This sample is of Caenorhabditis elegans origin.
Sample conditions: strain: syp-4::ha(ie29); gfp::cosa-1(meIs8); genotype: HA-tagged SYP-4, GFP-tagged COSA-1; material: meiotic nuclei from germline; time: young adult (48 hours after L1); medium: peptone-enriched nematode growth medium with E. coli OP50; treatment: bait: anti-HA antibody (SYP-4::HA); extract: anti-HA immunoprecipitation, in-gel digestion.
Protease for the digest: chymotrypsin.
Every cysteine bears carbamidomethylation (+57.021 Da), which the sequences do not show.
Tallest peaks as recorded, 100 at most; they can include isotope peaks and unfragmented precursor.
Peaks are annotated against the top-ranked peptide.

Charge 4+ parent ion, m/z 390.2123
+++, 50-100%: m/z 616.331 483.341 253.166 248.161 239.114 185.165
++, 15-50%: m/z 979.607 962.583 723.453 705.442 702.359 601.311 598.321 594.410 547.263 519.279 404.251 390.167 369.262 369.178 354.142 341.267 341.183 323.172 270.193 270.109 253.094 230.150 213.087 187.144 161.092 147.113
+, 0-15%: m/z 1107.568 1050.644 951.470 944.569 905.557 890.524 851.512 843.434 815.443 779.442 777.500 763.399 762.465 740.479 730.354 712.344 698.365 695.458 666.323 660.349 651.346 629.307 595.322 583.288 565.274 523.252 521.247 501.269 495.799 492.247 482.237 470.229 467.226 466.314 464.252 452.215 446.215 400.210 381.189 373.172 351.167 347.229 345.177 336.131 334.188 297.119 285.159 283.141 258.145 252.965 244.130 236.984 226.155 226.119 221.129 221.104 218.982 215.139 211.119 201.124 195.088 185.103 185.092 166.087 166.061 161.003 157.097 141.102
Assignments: y1 = 147.113; y2 = 248.161; y3 = 347.229; y4 = 404.251; y5 = 519.279; y6 = 616.331; y7 = 763.399; y10 = 1107.568; y2-18 = 230.150; y5-18 = 501.269; y6-18 = 598.321; a2 = 185.165; internal-GVT = 258.145; internal-PDG = 270.109; internal-THD-18 = 336.131; internal-DKT = 345.177; internal-THD = 354.142; internal-PDGV = 369.178; internal-DGVT = 373.172; internal-HDK = 381.189; internal-ITHD = 467.226; internal-PDGVT = 470.229; internal-THDK = 482.237; internal-DKTF = 492.247
Proposed peptide: VITHDKTFPDGVTK
P(correct): 0.99
Error: +0.2 ppm
Explained intensity: 33%
Backbone bonds with an ion: 8 of 13
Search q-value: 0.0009
Protein: Small ribosomal subunit protein eS6 (rps-6, Q9NEN6)
Position in protein: 157-170
Species: Caenorhabditis elegans
Neutral mass: 1556.820 Da
Residues the ladder does not order: V1-H4, D5-T7